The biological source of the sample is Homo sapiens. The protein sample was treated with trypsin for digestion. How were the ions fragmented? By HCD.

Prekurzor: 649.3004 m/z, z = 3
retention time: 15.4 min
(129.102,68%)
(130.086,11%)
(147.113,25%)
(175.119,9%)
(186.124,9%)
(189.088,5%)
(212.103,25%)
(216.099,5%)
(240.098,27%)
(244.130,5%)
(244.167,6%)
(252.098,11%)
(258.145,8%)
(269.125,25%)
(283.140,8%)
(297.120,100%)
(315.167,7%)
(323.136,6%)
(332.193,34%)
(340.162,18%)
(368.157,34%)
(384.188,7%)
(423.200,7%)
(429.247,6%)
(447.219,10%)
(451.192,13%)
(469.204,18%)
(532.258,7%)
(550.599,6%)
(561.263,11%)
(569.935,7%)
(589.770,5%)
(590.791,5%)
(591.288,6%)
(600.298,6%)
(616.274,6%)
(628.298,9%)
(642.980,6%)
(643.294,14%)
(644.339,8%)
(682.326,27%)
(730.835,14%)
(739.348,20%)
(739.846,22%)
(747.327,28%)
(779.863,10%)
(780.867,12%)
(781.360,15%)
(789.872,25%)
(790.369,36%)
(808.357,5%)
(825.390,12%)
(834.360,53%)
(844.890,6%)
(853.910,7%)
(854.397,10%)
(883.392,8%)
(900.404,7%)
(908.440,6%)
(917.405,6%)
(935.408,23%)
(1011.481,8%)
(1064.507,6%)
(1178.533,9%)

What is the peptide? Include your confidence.
[Gln->pyro-Glu]-QGAGATNGKDKTSGENDGQK
Posterior probability: 99%
Next best: none in contention

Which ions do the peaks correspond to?
- 297.120: b(4)
- 129.102: y(1)-H2O
- 834.360: y(8)
- 790.369: y(15)^2+ isotope
- 332.193: y(3)
- 368.157: b(5)
- 747.327: y(7)
- 240.098: b(3)
- 682.326: y(13)^2+
- 269.125: a(4)
- 789.872: y(15)^2+
- 147.113: y(1)
- 212.103: a(3)
- 935.408: y(9)
- 739.846: y(14)^2+ isotope
- 739.348: y(14)^2+
- 340.162: a(5)
- 469.204: b(6)
- 781.360: y(15)-NH3^2+
- 730.835: y(14)-NH3^2+
- 643.294: parent-H2O^3+
- 451.192: b(6)-H2O
- 825.390: y(16)^2+
- 780.867: y(15)-H2O^2+
- 130.086: y(1)-NH3
- 561.263: y(5)
- 447.219: y(4)
- 1178.533: y(11)
- 186.124: GK internal
- 258.145: y(2)-NH3
- 883.392: b(10)
- 1011.481: b(11)
- 315.167: y(3)-NH3
- 532.258: y(10)^2+
- 429.247: GKDK internal
- 917.405: y(9)-H2O
- 844.890: y(17)-H2O^2+
- 216.099: TN internal
- 244.130: KD internal
- 189.088: TS internal
- 589.770: y(11)^2+

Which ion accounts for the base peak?
Assignment for m/z 297.120: b(4), i.e. the first 4 residues (QGAG), charge 1+.

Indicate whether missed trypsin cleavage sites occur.
No cut occurred after K9 and K11, so the count is 2.